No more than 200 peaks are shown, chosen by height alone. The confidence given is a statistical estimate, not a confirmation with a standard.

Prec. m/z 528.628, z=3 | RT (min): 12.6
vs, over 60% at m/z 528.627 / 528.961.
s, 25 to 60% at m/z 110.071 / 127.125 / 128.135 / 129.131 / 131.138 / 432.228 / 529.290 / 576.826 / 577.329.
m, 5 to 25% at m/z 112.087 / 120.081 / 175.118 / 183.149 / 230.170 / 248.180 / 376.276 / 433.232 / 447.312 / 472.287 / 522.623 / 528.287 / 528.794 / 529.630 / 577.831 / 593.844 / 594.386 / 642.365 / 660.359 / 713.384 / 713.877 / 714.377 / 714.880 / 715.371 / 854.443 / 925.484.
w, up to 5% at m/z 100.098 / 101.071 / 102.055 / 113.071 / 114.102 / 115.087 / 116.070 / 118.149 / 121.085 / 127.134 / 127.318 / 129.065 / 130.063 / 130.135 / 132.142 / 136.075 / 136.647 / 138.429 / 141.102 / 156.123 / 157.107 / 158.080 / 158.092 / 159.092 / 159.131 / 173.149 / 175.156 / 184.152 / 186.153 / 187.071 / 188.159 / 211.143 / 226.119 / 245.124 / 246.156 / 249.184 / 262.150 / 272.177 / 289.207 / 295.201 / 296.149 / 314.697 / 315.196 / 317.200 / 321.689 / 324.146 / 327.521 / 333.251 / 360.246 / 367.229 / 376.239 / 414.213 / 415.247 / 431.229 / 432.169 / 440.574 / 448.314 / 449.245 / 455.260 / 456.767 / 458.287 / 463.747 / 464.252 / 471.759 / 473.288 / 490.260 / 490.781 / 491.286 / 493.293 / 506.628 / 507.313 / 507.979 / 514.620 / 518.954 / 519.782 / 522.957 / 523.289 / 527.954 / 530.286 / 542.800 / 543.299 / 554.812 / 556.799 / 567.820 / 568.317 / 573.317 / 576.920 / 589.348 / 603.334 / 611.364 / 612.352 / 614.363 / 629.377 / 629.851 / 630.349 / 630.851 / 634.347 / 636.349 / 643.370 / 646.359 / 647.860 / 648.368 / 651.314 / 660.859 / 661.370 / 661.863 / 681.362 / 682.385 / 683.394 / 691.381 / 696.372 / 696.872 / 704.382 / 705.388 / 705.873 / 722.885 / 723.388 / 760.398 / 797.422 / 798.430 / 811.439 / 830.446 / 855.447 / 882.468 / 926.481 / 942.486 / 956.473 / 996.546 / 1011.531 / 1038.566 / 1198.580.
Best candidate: [TMT6plex]-SDPLAGGERPISR (0.99)
Mods: a TMT 6/10/11-plex tag on the N-terminus
Molecular formula: C64[13C]4H115N20[15N]O22
From protein: Bcr/CflA family drug resistance efflux transporter (EKJ_08760, A0A3T1CGD4)
Protein positions: 3-15
Species: Qipengyuania flava
Stretches of unproven order: P3-L4, A5-E8, P10-I11
Ions assigned:
* 528.627 = precursor(3+)
* 528.961 = precursor(3+) M+1
* 576.826 = y11(2+)
* 127.125 = reporter ion
* 432.228 = b2
* 128.135 = reporter ion
* 129.131 = reporter ion
* 131.138 = reporter ion
* 577.329 = y11(2+) M+1
* 175.118 = y1
* 230.170 = intact tag
* 577.831 = y11(2+) M+2
* 472.287 = y4
* 642.365 = b4
* 854.443 = y8-NH3
* 925.484 = y9-NH3
* 433.232 = b2 M+1
* 183.149 = internal-PL-CO
* 522.623 = precursor-H2O(3+)
* 112.087 = immonium R-NH3
* 926.481 = y9-NH3 M+1
* 855.447 = y8-NH3 M+1
* 130.135 = reporter ion
* 158.092 = y1-NH3
* 567.820 = y11-H2O(2+)
* 643.370 = b4 M+1
* 211.143 = internal-PL
* 473.288 = y4 M+1
* 101.071 = internal-AG-CO
* 556.799 = b9(2+)
* 314.697 = y5(2+)
* 568.317 = y11-H2O(2+) M+1
* 705.388 = b12(2+)
* 317.200 = b1
* 611.364 = y5-NH3
* 522.957 = precursor-H2O(3+) M+1
* 797.422 = y7-NH3
* 245.124 = y2-NH3
* 471.759 = y9(2+)
* 696.372 = b12-H2O(2+)
* 127.134 = reporter ion
* 523.289 = precursor-H2O(3+) M+2
* 132.142 = reporter ion M+1
* 262.150 = y2
* 455.260 = y4-NH3
* 798.430 = y7-NH3 M+1
* 414.213 = b2-H2O
* 1038.566 = y10-NH3
* 102.055 = immonium E
* 696.872 = b12-H2O(2+) M+1
* 129.065 = internal-AG
* 184.152 = internal-PL-CO M+1
* 187.071 = internal-GE
* 157.107 = y1-H2O
* 315.196 = y5(2+) M+1
* 519.782 = y10-NH3(2+)
* 289.207 = a1

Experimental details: Source organism: Qipengyuania flava. Conditions of this sample: strain: 21-3; genome: CP032228; material: cells; genotype: wild type; medium: 2216E marine broth in artificial seawater. Protease: trypsin. Acquired on Q Exactive Plus with HCD.